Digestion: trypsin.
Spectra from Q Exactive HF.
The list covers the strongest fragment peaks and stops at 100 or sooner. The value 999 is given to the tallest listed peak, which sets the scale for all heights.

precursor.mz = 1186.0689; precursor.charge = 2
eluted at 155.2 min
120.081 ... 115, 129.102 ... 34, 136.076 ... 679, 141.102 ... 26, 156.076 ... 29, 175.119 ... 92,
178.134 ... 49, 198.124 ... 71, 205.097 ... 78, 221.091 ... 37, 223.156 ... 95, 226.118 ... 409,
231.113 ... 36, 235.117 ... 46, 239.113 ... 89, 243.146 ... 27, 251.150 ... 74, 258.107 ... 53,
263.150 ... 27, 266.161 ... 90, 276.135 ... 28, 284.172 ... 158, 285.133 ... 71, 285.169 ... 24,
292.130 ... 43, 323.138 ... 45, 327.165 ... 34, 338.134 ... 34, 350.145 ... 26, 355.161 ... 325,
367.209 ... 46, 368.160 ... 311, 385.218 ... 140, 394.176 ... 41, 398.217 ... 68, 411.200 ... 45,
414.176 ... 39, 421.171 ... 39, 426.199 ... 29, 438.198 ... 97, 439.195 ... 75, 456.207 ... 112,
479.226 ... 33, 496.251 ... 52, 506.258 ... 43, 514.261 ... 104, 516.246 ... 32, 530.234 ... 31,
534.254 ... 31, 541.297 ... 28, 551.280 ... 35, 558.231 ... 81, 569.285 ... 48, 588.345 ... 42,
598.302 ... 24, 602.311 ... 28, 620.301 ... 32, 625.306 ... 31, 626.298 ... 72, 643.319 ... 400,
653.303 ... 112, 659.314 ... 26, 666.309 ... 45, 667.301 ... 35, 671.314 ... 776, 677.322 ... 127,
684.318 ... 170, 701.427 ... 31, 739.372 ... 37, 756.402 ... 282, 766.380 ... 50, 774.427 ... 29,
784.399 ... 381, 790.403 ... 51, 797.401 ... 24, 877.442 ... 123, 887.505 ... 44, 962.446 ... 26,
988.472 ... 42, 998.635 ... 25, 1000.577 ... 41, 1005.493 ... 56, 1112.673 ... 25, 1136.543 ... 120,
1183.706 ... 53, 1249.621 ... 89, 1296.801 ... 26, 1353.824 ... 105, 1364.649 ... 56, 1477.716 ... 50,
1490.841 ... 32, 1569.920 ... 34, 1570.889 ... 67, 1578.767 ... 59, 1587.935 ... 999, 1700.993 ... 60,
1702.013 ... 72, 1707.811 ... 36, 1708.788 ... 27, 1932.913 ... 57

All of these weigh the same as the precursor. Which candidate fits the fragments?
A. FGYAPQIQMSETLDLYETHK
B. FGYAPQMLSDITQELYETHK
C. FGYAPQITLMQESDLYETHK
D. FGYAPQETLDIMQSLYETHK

Choice D (FGYAPQETLDIMQSLYETHK). Compare the matched b and y ions: 10 for A, 10 for B, 10 for C and 19 for D.

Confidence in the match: 0.99
Annotated peaks: F immonium = 120.081, y1-H2O = 129.102, Y immonium = 136.076, b2 = 205.097, y2-H2O = 266.161, y2 = 284.172, int GYA = 292.130, b3-H2O = 350.145, int PQE = 355.161, y3-H2O = 367.209, b3 = 368.160, y3 = 385.218, a4 = 411.200, int APQE = 426.199, b4 = 439.195, int PQET = 456.207, y4-H2O = 496.251, y4 = 514.261, y10++ = 625.306, y5-H2O = 659.314, y5 = 677.322, int PQETLD = 684.318, y12++ = 739.372, y6 = 790.403, y7 = 877.442, y8-NH3 = 988.472, y8 = 1005.493, y9 = 1136.543, y10 = 1249.621, y11 = 1364.649, y12 = 1477.716, y13 = 1578.767, y14 = 1707.811, y16 = 1932.913
Probably mixed in: LGSEFHIPHGLANALLISNVIR [z=2] - y1 = 175.119, b5 = 534.254, y5 = 588.345, b6 = 671.314, y6 = 701.427, b7 = 784.399, y9 = 998.635, y10 = 1112.673, y11 = 1183.706, y12 = 1296.801, y13 = 1353.824, y15 = 1587.935